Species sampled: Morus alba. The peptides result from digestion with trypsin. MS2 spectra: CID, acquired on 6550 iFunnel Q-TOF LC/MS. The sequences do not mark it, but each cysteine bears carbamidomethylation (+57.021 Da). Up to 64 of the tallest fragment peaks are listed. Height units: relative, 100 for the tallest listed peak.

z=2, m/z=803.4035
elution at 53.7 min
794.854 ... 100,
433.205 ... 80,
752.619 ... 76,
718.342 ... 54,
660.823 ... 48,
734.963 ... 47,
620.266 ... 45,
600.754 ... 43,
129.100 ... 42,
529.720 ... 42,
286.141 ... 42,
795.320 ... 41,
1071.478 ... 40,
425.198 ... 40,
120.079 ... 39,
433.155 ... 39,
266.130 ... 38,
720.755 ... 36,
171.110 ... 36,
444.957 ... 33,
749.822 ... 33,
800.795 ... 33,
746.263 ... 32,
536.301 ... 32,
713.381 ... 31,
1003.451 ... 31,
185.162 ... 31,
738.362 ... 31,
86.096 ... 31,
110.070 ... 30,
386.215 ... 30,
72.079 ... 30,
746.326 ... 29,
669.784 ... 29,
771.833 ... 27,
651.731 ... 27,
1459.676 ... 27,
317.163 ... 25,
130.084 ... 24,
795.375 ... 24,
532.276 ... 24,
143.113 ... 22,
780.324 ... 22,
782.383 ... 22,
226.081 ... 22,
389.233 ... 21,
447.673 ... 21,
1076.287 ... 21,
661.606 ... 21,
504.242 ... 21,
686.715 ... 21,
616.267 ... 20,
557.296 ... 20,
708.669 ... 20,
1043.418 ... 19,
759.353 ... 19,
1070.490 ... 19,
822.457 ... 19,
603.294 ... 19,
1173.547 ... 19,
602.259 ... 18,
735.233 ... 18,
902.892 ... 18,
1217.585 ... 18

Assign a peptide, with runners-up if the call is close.
AVDFVAHQSDFLEK (very high, 99%)

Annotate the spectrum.
72.079  V immonium
86.096  L/I immonium
110.070  H immonium
120.079  F immonium
130.084  y1-NH3
171.110  b2
286.141  b3
389.233  y3
425.198  y7-NH3++
433.205  b4
532.276  b5
536.301  y4
600.754  b11-NH3++
660.823  y11++
718.342  y12++
738.362  y6
759.353  y13-NH3++
1070.490  b10
1459.676  b13